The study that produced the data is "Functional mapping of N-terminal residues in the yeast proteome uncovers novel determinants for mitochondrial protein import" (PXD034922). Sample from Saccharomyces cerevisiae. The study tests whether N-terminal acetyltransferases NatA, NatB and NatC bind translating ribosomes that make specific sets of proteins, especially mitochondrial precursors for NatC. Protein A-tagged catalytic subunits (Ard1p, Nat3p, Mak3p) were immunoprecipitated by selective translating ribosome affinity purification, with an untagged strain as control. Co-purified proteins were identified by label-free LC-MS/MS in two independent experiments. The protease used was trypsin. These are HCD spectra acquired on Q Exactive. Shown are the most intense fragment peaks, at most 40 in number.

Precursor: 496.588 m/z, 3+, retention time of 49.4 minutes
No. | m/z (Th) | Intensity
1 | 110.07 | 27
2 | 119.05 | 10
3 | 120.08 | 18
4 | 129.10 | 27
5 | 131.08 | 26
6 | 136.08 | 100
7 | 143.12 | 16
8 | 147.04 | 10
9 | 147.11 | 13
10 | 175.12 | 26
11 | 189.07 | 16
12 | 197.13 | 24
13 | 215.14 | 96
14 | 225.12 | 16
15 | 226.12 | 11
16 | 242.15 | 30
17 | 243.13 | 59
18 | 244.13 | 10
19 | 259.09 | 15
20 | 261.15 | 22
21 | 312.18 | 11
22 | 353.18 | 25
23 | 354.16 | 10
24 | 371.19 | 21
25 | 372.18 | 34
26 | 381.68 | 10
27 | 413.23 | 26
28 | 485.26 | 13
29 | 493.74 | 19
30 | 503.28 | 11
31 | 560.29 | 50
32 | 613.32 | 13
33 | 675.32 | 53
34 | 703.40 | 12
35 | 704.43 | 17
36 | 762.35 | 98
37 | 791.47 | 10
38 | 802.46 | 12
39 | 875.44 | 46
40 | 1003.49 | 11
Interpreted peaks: 175.12 [y1]; 312.18 [y2]; 413.23 [y3]; 560.29 [y4]; 675.32 [y5]; 762.35 [y6]; 381.68 [y6^2+]; 875.44 [y7]; 1003.49 [y8]; 243.13 [b2]; 372.18 [b3]; 485.26 [b4]; 613.32 [b5]; 493.74 [y8-NH3^2+]; 225.12 [b2-H2O]; 354.16 [b3-H2O]; 215.14 [a2]; 242.15 [internal-LQ]; 259.09 [internal-EE]; 353.18 [internal-ELQ-H2O]; 371.19 [internal-ELQ]; 110.07 [imm. H]; 120.08 [imm. F]
Rank 1: LEELQISN[+0.9840]FTHR
How sure: very strong, 99%
Molecular formula: C65H102N18O22
Theoretical neutral mass: 1486.7416 Da
Share of listed intensity explained: 68%
Backbone bonds with an ion: 10 of 11
Protein match: N-terminal acetyltransferase A complex catalytic subunit ARD1 (ARD1, P07347)
Protein positions: 196-207
Measured neutral mass: 1486.742 Da
Stretches of unproven order: L1-E2